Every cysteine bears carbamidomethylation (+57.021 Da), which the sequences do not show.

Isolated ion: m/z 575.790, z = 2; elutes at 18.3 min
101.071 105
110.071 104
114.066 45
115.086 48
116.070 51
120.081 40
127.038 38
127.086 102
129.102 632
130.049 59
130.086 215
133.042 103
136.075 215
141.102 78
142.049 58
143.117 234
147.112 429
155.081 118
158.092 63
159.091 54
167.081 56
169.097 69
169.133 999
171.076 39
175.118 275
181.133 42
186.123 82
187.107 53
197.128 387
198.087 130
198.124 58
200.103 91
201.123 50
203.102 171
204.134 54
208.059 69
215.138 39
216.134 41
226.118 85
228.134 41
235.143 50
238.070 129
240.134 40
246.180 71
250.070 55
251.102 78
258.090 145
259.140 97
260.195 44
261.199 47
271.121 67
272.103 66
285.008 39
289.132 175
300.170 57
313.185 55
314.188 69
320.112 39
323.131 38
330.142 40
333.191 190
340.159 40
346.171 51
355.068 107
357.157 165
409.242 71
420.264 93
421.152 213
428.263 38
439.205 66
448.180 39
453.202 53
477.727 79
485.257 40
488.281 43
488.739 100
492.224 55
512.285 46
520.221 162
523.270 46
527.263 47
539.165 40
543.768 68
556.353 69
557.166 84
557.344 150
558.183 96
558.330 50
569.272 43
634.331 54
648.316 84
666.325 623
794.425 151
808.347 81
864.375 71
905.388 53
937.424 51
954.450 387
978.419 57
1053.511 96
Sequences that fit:
1. PVCKPCYVK, very strong, 99%
Modified residues: only the fixed ones
Calculated monoisotopic mass: 1149.5675 Da
Matched intensity: 47%
Protein: Testin (TES, Q9UGI8)
Location: 347-355
Observed mass: 1149.565 Da
Residues whose order the peaks leave open: none
Peak annotations:
147.11  y1
246.18  y2
409.24  y3
569.27  y4
666.33  y5
794.43  y6
954.45  y7
477.73  y7^2
1053.51  y8
527.26  y8^2
197.13  b2
357.16  b3
485.26  b4
453.20  b7^2
129.10  y1-H2O
130.09  y1-NH3
937.42  y7-NH3
169.13  a2
421.15  int PCY
520.22  int PCYV
133.04  immonium C(cam)
136.08  immonium Y

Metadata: The analysed material came from Homo sapiens. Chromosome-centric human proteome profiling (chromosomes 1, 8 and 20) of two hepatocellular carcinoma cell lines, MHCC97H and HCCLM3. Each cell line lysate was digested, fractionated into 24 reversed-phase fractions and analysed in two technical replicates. Ion dissociation was performed by HCD.